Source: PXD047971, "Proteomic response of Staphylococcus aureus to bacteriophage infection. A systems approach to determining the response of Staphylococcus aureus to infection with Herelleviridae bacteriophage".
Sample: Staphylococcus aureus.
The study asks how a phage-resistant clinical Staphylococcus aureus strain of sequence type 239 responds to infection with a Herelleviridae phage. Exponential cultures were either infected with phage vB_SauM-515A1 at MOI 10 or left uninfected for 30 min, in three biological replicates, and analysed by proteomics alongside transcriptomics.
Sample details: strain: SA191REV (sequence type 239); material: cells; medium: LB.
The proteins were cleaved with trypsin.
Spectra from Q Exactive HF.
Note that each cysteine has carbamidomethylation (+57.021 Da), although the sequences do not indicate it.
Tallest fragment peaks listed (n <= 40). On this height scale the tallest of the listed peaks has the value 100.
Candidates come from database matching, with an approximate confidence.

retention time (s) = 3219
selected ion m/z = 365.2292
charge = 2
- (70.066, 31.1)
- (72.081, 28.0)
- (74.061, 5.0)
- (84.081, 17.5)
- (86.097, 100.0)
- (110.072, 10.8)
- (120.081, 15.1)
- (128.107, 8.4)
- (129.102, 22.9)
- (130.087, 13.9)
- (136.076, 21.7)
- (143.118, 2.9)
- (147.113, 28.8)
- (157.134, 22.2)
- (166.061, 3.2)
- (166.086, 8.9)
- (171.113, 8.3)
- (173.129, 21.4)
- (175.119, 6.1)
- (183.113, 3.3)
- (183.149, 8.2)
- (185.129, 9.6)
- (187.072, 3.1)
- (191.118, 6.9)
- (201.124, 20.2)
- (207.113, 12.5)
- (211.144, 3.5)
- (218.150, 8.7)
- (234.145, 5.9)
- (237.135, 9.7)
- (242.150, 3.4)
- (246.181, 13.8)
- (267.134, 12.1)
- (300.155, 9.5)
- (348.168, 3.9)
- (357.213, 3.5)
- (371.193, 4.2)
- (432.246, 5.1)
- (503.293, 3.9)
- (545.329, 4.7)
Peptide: LALGEVK 0.50; alternatively IALGEVK 0.50
Leucine and isoleucine cannot be told apart here.
Measured neutral mass: 728.444 Da
Peak annotations (top candidate): 72.081 [immonium V] | 84.081 [immonium K-NH3] | 86.097 [immonium L/I] | 129.102 [y1-H2O] | 130.087 [y1-NH3] | 143.118 [int LG-CO] | 147.113 [y1] | 157.134 [a2] | 171.113 [int LG] | 185.129 [b2] | 187.072 [int GE] | 242.150 [int ALG] | 246.181 [y2] | 300.155 [int LGE] | 357.213 [y3-H2O] | 371.193 [int ALGE] | 432.246 [y4] | 545.329 [y5]